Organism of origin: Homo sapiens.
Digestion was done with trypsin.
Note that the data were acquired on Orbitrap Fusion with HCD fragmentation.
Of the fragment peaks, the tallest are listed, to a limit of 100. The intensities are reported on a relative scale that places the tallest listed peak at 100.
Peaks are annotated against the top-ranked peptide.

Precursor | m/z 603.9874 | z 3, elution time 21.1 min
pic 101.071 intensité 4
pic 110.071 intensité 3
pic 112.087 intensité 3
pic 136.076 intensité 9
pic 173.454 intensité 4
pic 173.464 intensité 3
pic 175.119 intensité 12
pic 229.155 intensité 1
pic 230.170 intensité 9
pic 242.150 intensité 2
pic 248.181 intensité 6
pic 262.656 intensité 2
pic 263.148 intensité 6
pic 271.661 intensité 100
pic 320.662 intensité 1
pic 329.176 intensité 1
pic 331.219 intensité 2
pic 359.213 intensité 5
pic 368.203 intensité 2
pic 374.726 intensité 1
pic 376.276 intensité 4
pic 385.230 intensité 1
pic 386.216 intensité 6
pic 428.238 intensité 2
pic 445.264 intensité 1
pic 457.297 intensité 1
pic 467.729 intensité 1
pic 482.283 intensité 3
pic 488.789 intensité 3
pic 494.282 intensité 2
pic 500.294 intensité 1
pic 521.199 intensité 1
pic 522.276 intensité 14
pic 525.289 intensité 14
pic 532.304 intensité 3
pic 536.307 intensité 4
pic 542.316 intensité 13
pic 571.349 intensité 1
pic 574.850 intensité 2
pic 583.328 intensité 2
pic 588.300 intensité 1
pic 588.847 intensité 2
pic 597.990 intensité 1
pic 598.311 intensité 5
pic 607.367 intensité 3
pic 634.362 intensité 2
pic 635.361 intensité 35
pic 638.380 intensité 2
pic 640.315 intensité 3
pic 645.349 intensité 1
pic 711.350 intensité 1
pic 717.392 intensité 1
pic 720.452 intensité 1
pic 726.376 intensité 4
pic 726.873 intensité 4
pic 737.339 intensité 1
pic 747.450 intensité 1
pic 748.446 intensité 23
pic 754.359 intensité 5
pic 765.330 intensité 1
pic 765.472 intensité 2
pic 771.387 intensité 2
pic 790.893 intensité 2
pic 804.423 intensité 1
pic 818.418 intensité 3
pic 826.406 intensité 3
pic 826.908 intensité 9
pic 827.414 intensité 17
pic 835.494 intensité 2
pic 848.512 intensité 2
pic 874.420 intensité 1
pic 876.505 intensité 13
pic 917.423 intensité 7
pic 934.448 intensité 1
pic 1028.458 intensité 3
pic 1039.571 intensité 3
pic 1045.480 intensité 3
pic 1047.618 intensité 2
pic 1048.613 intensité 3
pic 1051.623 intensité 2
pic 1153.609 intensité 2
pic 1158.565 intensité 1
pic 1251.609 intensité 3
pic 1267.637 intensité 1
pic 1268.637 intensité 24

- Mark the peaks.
  - y4²⁺, 271.661
- b3, 635.361
- b8, 1268.637
- b4, 748.446
- b2, 522.276
- y4-NH3, 525.289
- b5, 876.505
- y4, 542.316
- y1, 175.119
- cleaved tag, 230.170
- Imm-Y, 136.076
- y7-NH3, 917.423
- y4-NH3²⁺, 263.148
- b1, 359.213
- parent-NH3³⁺, 598.311
- y6-NH3, 754.359
- y11²⁺ isotope, 726.873
- y11²⁺, 726.376
- Imm-Q, 101.071
- b11²⁺, 818.418
- y8-NH3, 1045.480
- Imm-R-NH3, 112.087
- a3, 607.367
- b8-NH3, 1251.609
- y5-NH3, 640.315
- b6, 1039.571
- y2, 331.219
- y6, 771.387
- int(PNR), 368.203
- y3-NH3, 428.238
- int(LQ), 242.150
- a5, 848.512
- a2, 494.282
- b7, 1153.609
- y5²⁺, 329.176
- y9-NH3, 1158.565
- a4, 720.452
- y7, 934.448
- y3, 445.264
- y5-NH3²⁺, 320.662
- y7²⁺, 467.729
- parent-H2O³⁺, 597.990
- y9²⁺, 588.300
- int(QYND), 521.199

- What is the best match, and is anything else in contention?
  (tmt)-EYLLQYNDPNRR - confident, 99%

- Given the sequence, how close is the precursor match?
  Taking 603.9864 as the calculated m/z, the error equals +1.7 ppm.

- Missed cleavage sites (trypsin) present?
  1: after R11.

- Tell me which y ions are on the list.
  y1, y2, y3, y4, y5, y6, y7, y9 and y11.

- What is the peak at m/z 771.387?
  m/z 771.387 represents y6, namely the last 6 residues (NDPNRR), charge 1+.